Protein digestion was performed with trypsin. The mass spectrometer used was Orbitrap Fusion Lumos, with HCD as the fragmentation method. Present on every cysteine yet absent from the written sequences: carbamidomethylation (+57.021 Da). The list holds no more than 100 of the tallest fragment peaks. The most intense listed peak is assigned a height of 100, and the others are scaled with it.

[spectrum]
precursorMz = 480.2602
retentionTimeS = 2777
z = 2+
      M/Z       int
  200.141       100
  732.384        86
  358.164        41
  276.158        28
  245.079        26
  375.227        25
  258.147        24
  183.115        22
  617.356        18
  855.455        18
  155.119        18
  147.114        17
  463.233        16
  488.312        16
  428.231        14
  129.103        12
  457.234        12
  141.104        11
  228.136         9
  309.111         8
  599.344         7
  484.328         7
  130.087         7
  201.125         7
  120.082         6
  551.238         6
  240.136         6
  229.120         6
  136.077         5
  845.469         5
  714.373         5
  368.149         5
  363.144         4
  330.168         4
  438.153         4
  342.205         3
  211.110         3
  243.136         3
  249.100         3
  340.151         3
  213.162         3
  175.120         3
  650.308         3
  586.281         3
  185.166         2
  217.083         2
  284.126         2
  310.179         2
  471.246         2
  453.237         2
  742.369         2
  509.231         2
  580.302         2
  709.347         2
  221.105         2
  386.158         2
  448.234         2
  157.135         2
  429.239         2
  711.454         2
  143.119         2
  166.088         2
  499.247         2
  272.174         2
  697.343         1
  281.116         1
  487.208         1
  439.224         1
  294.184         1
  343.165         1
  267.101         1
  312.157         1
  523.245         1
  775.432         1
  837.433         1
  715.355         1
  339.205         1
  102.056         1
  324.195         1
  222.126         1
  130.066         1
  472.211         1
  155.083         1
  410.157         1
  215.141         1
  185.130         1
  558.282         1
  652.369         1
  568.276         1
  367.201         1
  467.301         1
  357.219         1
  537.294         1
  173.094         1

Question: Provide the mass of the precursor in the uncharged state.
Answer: The calculation (m/z − 1.00728) × 2 returns 958.506 Da.

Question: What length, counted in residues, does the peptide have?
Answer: 8 amino acid residues.

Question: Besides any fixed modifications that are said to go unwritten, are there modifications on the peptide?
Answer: No reportable modification.

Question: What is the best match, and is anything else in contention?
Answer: NIDELVEK
P(correct): 99%

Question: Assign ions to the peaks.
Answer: 147.11 y1, 276.16 y2, 375.23 y3, 488.31 y4, 617.36 y5, 732.38 y6, 845.47 y7, 228.14 b2, 343.17 b3, 472.21 b4, 129.10 y1-H2O, 130.09 y1-NH3, 258.15 y2-H2O, 357.22 y3-H2O, 599.34 y5-H2O, 714.37 y6-H2O, 715.36 y6-NH3, 211.11 b2-NH3, 200.14 a2, 185.17 int(LV-CO), 201.13 int(ID-CO), 213.16 int(LV), 215.14 int(EL-CO), 217.08 int(DE-CO), 229.12 int(ID), 243.14 int(EL), 245.08 int(DE), 324.20 int(ELV-H2O), 340.15 int(IDE-H2O), 342.21 int(ELV), 358.16 int(IDE), 457.23 int(DELV), 471.25 int(IDEL), 102.06 imm E

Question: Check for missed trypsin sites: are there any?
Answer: Missed sites: 0.